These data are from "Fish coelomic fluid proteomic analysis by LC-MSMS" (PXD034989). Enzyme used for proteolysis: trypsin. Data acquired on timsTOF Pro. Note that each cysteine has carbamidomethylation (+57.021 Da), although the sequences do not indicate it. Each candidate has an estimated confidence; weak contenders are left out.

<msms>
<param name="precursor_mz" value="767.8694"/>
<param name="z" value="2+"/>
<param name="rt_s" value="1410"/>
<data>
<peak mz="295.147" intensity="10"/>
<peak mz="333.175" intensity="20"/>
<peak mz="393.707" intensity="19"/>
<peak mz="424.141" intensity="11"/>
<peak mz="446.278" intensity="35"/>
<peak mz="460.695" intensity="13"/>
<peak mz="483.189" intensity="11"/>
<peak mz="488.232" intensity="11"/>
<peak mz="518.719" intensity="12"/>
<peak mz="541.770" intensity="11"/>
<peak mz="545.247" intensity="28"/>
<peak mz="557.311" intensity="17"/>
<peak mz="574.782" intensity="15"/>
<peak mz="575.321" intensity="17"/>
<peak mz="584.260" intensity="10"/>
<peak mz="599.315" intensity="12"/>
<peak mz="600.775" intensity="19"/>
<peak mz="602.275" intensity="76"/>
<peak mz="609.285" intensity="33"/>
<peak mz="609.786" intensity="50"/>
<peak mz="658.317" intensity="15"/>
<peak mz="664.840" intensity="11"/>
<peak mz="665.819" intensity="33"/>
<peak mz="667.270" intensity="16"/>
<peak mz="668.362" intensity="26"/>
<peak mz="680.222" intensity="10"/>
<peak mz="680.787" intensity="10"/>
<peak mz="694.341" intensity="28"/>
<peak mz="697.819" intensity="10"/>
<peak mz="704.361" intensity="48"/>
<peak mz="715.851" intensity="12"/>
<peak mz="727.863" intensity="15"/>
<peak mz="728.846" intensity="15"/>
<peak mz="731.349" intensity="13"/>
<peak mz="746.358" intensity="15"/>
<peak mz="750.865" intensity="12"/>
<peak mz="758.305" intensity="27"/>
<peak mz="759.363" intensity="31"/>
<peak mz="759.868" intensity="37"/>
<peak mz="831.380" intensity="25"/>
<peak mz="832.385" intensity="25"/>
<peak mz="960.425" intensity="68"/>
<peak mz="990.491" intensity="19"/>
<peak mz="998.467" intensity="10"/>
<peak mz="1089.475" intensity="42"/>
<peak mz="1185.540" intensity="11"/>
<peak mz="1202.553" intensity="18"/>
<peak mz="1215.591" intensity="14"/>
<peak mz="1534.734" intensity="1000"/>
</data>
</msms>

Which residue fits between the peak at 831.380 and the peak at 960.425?
They sit 129.045 apart, and that matches glutamate (E) (residue mass 129.043).

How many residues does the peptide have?
The peptide has 14 residues.

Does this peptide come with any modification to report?
No, none to report.

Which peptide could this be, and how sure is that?
FGLKEETQGPDGEK
Conf.: 0.99

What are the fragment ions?
333.175 y3, 545.247 y5, 602.275 y6, 831.380 y8, 960.425 y9, 1089.475 y10, 609.285 y11^2+, 665.819 y12^2+, 694.341 y13^2+, 446.278 b4, 575.321 b5, 704.361 b6, 990.491 b9, 1202.553 b11, 584.260 y6-H2O, 600.775 y11-NH3^2+, 557.311 b5-H2O, 1185.540 b11-NH3, 759.363 precursor-NH3^2+, 1534.734 precursor, 488.232 internal KEET, 609.786 y11^2+ isotope, 759.868 precursor-NH3^2+ isotope, 832.385 y8 isotope

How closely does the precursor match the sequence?
The computed m/z is 767.8728; the error is therefore -4.5 ppm.

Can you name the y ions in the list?
y3, y5, y6, y8, y9, y10, y11, y12 and y13.

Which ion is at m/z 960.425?
That's y9 at m/z 960.425, in other words the last 9 residues (ETQGPDGEK), charge 1+.